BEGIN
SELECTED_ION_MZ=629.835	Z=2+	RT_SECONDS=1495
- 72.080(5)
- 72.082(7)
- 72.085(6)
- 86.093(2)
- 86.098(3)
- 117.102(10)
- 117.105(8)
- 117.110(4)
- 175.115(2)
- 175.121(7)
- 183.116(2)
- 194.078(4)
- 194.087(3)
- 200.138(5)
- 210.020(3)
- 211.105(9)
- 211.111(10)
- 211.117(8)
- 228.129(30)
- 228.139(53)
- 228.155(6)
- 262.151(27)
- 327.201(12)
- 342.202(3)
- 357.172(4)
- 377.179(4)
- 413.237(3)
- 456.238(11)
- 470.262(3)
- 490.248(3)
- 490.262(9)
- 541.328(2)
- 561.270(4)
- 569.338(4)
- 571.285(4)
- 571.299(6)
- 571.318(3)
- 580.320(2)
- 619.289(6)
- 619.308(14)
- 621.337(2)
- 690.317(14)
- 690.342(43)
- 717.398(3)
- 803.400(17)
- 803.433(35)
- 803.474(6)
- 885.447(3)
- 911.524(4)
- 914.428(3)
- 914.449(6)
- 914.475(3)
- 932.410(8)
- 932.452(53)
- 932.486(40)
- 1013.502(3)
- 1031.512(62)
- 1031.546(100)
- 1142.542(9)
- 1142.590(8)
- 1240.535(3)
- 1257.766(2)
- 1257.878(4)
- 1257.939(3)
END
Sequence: VQVEIAEIDSR (prob. 99%)
Calculated monoisotopic mass: 1257.6565 Da
Intensity explained: 50%
Backbone bonds with an ion: 9 of 10
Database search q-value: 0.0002
From protein: Polyribonucleotide nucleotidyltransferase (pnp, A0ABN8UVS2)
Position in protein: 705-715
Species: Streptomyces globisporus
Neutral mass: 1257.655 Da
Residues whose order the peaks leave open: V1-Q2
Assigned peaks:
| m/z | ion |
|---|---|
| 72.080 | imm(V) |
| 86.098 | imm(L/I) |
| 175.121 | y1 |
| 200.138 | a2 |
| 211.105 | b2-NH3 |
| 262.151 | y2 |
| 327.201 | b3 |
| 342.202 | internal VEI |
| 377.179 | y3 |
| 413.237 | internal VEIA |
| 456.238 | b4 |
| 470.262 | internal QVEI |
| 490.262 | y4 |
| 569.338 | b5 |
| 571.299 | y10-H2O(2+) |
| 619.308 | y5 |
| 690.342 | y6 |
| 803.433 | y7 |
| 914.449 | y8-H2O |
| 932.452 | y8 |
| 1031.546 | y9 |
| 1142.590 | y10-NH3 |

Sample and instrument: This sample is of Streptomyces globisporus origin. Experimental condition: material: mycelium; setting: rhizosphere isolate of wild medicinal plants; medium: ISP-4 broth; time: 3 days growth; extract: intracellular proteins, tryptic digest. The protease here was trypsin. The mass spectrometer was TripleTOF 5600.